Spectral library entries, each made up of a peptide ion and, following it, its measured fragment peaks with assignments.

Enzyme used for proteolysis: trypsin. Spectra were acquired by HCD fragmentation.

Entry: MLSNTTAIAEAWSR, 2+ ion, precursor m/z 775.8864
1. [120.0811,53]
2. [136.0760,37]
3. [157.0612,37]
4. [157.1339,40] internal AI-CO
5. [159.0920,45] imm. W
6. [172.1155,281]
7. [175.1193,156] y1
8. [185.0926,56] internal TT-H2O
9. [185.1288,52] internal AI
10. [198.0871,34] internal NT-H2O
11. [201.0873,33] internal AE
12. [201.1237,58] internal LS
13. [202.0826,108] internal SN
14. [203.1031,53] internal TT
15. [213.0877,40]
16. [216.0988,46] internal NT
17. [217.1371,999] a2
18. [245.1320,312] b2
19. [256.1292,40]
20. [262.1515,101] y2
21. [285.1196,99] internal SNT-H2O
22. [299.1339,36]
23. [303.1310,94] internal SNT
24. [332.1627,90] b3
25. [368.1568,41]
26. [386.1663,68]
27. [431.2036,44] y3-NH3
28. [439.1944,57]
29. [448.2310,87] y3
30. [457.2051,59]
31. [502.2347,43]
32. [519.2683,294] y4
33. [529.2446,30] b5-H2O
34. [547.2570,44] b5
35. [612.2813,42]
36. [630.3016,39]
37. [631.2880,32]
38. [648.3105,244]
39. [661.3607,34]
40. [684.3110,54]
41. [696.3360,42]
42. [701.3409,59]
43. [702.3218,51]
44. [719.3472,758] b7
45. [731.3506,129]
46. [815.4004,41] b8-NH3
47. [832.4316,596] b8
48. [860.3982,39]
49. [868.3835,62]
50. [903.4683,576] b9
51. [939.4136,78]
52. [984.4755,30]
53. [1004.5165,651] y9
54. [1048.9900,40]
55. [1052.5090,30]
56. [1105.5620,277] y10
57. [1202.5824,50] y11-NH3
58. [1219.6086,224] y11
59. [1272.6104,33]
60. [1288.6187,64] y12-H2O
61. [1289.6215,149] b12
62. [1306.6401,586] y12
63. [1321.7263,30]
64. [1419.7393,39]
Certainty: 99%